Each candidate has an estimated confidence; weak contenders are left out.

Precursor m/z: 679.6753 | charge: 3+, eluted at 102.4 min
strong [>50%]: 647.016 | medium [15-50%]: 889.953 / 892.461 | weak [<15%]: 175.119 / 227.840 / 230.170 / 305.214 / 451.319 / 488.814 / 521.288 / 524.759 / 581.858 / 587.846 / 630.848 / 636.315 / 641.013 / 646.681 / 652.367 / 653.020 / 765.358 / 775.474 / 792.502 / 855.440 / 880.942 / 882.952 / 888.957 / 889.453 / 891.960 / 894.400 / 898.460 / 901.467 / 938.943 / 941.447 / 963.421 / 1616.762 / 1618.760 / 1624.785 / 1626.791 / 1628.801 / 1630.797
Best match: (tmtpro)-SEDEES(ph)LAGQK(tmtpro)R, near certain, 99%
Modified residues: a TMTpro tag on the N-terminus, phosphorylation on S6 and a TMTpro tag on K11; Chemical formula: C69[13C]14H140N19[15N]4O33P; Theoretical neutral mass: 2036.0073 Da; Error: -1.6 ppm; Share of listed intensity explained: 51%; Backbone bonds with an ion: 7 of 11; Source protein: Microspherule protein 1 (MCRS1, Q96EZ8); Residues: 22-33; Taxon: Homo sapiens; Measured neutral mass: 2036.004 Da; Residues the ladder does not order: S1-E2, L7-A8, G9-K11
Peaks accounted for:
* 175.119 = y(1)
* 305.214 = tag ion
* 488.814 = y(6) 2+
* 521.288 = b(2)
* 587.846 = y(8)-H3PO4 2+
* 636.315 = b(3)
* 647.016 = precursor-H3PO4 3+
* 652.367 = y(9)-H3PO4 2+
* 765.358 = b(4)
* 775.474 = y(4)-NH3
* 792.502 = y(4)
* 894.400 = b(5)
* 963.421 = b(6)-H3PO4

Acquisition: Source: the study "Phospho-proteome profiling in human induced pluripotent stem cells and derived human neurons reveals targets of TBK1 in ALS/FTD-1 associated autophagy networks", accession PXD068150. Species of origin: Homo sapiens. Enzymatic digestion was performed using trypsin. Fragmentation | HCD.